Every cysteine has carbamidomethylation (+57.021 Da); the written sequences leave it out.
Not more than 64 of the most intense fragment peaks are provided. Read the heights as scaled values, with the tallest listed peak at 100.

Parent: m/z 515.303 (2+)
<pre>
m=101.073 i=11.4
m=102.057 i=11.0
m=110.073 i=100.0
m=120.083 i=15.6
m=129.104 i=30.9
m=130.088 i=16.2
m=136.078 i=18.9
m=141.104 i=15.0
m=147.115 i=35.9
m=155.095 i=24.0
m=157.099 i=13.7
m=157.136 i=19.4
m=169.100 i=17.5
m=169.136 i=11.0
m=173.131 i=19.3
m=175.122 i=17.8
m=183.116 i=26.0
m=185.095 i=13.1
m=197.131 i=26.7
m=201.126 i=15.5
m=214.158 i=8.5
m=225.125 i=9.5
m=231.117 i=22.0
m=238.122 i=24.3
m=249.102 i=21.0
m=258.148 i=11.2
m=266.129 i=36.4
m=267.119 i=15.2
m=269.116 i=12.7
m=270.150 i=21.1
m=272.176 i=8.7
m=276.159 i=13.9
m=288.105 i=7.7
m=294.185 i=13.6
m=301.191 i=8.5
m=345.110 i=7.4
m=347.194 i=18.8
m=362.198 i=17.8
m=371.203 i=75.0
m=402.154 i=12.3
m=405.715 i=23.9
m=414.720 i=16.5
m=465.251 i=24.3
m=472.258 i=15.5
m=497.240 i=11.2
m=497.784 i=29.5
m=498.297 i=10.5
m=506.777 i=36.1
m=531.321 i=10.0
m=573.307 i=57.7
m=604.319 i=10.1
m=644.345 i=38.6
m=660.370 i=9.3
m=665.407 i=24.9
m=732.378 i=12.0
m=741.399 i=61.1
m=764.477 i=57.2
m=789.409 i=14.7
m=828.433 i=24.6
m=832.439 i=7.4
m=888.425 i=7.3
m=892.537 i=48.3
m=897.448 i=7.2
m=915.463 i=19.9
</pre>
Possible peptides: {"HQVYILTR": "almost certain, 99%"}
Mods: none
Elemental formula: C47H76N14O12
Annotation:
101.073	imm(Q)
110.073	imm(H)
136.078	imm(Y)
175.122	y(1)
249.102	b(2)-17
266.129	b(2)
665.407	y(5)
764.477	y(6)
892.537	y(7)

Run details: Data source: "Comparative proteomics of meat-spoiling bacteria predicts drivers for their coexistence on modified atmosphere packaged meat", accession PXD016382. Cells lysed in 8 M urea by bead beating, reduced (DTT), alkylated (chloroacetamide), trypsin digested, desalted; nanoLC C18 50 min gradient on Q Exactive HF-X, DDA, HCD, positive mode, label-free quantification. Sample details: material: bacterial cells; medium: meat simulation medium; time: exponential growth phase. Cleaved with trypsin. Instrument: Q Exactive HF-X; fragmentation: HCD.